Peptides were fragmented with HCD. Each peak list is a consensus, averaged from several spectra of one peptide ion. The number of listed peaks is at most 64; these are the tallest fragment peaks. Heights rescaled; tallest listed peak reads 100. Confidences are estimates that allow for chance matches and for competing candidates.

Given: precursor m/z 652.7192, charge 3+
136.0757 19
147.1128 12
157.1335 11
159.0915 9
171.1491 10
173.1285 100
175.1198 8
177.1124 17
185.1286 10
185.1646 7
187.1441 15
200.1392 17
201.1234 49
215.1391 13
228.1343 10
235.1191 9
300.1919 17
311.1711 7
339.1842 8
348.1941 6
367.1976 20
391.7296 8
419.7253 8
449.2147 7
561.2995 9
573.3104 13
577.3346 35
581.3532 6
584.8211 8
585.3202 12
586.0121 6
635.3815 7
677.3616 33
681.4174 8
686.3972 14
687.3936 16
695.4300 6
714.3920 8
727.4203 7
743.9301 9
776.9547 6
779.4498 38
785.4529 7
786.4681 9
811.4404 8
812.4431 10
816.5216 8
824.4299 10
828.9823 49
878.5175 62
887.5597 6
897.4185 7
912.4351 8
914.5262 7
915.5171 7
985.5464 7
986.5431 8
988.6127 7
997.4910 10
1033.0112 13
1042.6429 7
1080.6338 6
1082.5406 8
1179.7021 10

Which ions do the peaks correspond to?
147.1128 = y1 +K | 367.1976 = y3 +YG | 577.3346 = y5 +PI | 714.3920 = y6 +H | 687.3936 = y11²⁺ | 743.9301 = y12²⁺ +I | 779.4498 = y13²⁺ +A | 828.9823 = y14²⁺ +V | 878.5175 = y15²⁺ +V | 586.0121 = y15³⁺ | 201.1234 = b2 +SI | 300.1919 = b3 +V | 786.4681 = b14-H2O²⁺ | 173.1285 = a2 | 157.1335 = internal AI-CO | 185.1286 = internal AI | 235.1191 = internal HP | 136.0757 = Y immonium

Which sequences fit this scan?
{"SIVVAIERFVKHPIYGK": "99%"}